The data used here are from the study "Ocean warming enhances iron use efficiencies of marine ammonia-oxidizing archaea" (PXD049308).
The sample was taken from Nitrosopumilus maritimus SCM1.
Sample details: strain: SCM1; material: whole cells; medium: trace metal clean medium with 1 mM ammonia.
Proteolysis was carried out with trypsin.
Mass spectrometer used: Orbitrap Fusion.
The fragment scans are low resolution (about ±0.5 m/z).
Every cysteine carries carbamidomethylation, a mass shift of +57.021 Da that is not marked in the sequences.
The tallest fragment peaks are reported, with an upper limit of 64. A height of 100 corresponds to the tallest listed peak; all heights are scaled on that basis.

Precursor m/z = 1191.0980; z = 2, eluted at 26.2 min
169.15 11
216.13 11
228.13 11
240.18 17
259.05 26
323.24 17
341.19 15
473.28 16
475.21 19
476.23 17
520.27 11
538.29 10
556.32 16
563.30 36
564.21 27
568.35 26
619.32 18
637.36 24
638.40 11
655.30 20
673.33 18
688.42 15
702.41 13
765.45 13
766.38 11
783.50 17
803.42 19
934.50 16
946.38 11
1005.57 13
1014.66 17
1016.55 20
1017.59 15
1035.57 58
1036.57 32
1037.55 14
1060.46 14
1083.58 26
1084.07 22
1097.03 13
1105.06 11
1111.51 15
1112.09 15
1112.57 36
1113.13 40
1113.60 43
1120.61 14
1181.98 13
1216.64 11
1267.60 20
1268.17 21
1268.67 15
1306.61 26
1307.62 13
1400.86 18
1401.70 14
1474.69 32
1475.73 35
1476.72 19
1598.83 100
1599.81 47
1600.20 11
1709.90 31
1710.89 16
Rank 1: SQPAATVQPTPEQEDSIAALEAK
Chance of being right: 0.60
Measured neutral mass: 2380.181 Da
Assignments:
169.15 11 ?
216.13 11 b2
228.13 11 ?
240.18 17 ?
259.05 26 ?
323.24 17 ?
341.19 15 ?
473.28 16 ?
475.21 19 ?
476.23 17 ?
520.27 11 ?
538.29 10 b6-H2O
556.32 16 b6
563.30 36 ?
564.21 27 ?
568.35 26 ?
619.32 18 ?
637.36 24 b7-H2O
638.40 11 ?
655.30 20 b7
673.33 18 ?
688.42 15 ?
702.41 13 ?
765.45 13 b8-H2O
766.38 11 ?
783.50 17 b8
803.42 19 ?
934.50 16 ?
946.38 11 ?
1005.57 13 ?
1014.66 17 ?
1016.55 20 ?
1017.59 15 ?
1035.57 58 ?
1036.57 32 ?
1037.55 14 ?
1060.46 14 b11-H2O
1083.58 26 y21++
1084.07 22 ?
1097.03 13 ?
1105.06 11 ?
1111.51 15 ?
1112.09 15 ?
1112.57 36 ?
1113.13 40 ?
1113.60 43 ?
1120.61 14 ?
1181.98 13 parent-H2O++
1216.64 11 ?
1267.60 20 ?
1268.17 21 ?
1268.67 15 ?
1306.61 26 ?
1307.62 13 ?
1400.86 18 y13
1401.70 14 y13 M+1
1474.69 32 ?
1475.73 35 ?
1476.72 19 ?
1598.83 100 y15
1599.81 47 y15 M+1
1600.20 11 ?
1709.90 31 y16-NH3
1710.89 16 y16-NH3 M+1